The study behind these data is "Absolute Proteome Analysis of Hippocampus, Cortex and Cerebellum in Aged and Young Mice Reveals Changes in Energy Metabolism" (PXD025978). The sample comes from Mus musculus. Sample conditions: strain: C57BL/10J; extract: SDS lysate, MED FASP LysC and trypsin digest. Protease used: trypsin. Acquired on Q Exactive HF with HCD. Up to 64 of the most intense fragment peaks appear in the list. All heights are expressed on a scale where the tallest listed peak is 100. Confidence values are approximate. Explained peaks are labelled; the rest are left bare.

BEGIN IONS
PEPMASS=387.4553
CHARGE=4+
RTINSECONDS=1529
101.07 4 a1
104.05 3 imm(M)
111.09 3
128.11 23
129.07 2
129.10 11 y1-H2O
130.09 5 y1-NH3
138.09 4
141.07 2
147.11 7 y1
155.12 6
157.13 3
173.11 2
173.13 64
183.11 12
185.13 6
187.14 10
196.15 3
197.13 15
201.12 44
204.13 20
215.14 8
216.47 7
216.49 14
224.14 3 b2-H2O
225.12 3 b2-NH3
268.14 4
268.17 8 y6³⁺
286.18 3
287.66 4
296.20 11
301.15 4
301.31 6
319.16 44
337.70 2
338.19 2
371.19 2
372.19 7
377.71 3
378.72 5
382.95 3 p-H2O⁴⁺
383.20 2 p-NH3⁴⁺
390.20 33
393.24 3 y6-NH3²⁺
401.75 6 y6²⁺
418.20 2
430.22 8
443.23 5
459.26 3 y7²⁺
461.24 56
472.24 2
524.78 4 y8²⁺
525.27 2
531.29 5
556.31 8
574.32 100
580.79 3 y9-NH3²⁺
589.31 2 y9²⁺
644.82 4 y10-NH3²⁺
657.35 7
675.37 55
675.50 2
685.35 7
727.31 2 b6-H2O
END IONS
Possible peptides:
1. QLQEMDERRTIK, probability 90%
Calculated mass: 1545.7933 Da
Precursor mass error: -0.8 ppm
Share of listed intensity explained: 11%
Source protein: Formin-binding protein 1-like (Fnbp1l, Q8K012)
Organism: Mus musculus
Observed mass: 1545.792 Da
Residues whose order the peaks leave open: Q1-Q3, E7-I11